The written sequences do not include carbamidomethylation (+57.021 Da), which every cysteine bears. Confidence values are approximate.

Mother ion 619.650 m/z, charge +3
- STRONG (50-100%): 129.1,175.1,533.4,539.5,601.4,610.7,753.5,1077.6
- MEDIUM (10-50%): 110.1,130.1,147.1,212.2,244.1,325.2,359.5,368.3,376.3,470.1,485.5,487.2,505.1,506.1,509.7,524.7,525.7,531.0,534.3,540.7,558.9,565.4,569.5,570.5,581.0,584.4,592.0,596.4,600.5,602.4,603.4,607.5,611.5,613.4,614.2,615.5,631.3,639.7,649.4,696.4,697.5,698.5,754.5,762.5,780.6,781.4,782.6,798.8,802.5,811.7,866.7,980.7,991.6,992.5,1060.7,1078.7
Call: FKGTNTMPNIGYGSNKK (confidence 0.99)
Monoisotopic mass: 1855.9251 Da
Matched intensity: 32%
Bonds covered: 8 of 16
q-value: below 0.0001
Protein: Ribosomal protein RPL32 (RPL32, A0A125YTP4)
Taxon: Toxoplasma gondii
What each peak is: y7+ 753.5; y10++ 539.5; y10+ 1077.6; y5+ 533.4; b9+ 991.6; y10+ M+1 1078.7; b7+ 780.6; y1+ 147.1; y7+ M+1 754.5; b6+ 649.4; b9+ M+1 992.5; y15-H2O++ 782.6; y6+ 696.4; y5+ M+1 534.3; b6-H2O+ 631.3; y9+ 980.7; b7+ M+1 781.4; b6++ 325.2

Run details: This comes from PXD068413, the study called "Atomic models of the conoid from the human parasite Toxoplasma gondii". The sample analysed here came from Toxoplasma gondii. Digestion protease: trypsin. The data come from Orbitrap Eclipse. Fragment tolerance: 0.5 m/z.